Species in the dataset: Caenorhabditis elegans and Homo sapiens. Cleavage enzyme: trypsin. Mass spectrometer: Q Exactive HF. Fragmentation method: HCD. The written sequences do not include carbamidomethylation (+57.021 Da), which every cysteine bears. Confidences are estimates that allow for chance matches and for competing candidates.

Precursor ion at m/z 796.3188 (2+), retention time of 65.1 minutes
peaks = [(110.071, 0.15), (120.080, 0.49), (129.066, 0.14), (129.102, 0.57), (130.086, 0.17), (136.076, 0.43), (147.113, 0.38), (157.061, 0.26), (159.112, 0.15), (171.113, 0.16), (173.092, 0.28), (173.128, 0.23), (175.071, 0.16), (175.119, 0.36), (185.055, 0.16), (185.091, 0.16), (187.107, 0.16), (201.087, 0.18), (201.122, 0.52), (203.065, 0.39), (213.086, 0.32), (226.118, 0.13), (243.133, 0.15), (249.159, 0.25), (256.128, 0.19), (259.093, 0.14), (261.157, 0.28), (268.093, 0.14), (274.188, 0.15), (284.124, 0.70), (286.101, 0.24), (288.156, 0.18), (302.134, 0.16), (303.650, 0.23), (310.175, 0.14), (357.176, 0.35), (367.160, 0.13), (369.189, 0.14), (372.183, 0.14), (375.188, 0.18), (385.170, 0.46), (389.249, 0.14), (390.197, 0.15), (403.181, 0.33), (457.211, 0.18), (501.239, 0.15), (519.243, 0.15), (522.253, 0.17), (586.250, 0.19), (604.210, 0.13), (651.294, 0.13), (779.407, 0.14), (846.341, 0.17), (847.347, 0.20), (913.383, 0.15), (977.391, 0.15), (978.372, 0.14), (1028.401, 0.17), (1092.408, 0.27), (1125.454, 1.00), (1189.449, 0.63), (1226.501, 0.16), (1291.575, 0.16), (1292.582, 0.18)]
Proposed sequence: N[+0.9840]SVTPDMMEEM[+15.9949]YK
Certainty: almost certain
Modifications: deamidation on N1 and oxidation on M11; Monoisotopic mass: 1590.6252 Da; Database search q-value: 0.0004; Protein's organism: Homo sapiens; Measured neutral mass: 1590.623 Da; Order not shown by the fragments: N1-S2, M8-E9
Peak identities: 129.102 = y1-H2O+ | 130.086 = y1-NH3+ | 136.076 = immonium Y | 147.113 = y1+ | 175.071 = a2+ | 185.055 = b2-H2O+ | 203.065 = b2+ | 284.124 = b3-H2O+ | 288.156 = internal SVT | 302.134 = b3+ | 310.175 = y2+ | 375.188 = a4+ | 385.170 = b4-H2O+ | 403.181 = b4+ | 457.211 = y3+ | 522.253 = y4-CH4SO+ | 586.250 = y4+ | 604.210 = internal PDMME | 651.294 = y5-CH4SO+ | 846.341 = y6+ | 913.383 = y7-CH4SO+ | 977.391 = y7+ | 1028.401 = y8-CH4SO+ | 1092.408 = y8+ | 1125.454 = y9-CH4SO+ | 1189.449 = y9+ | 1226.501 = y10-CH4SO+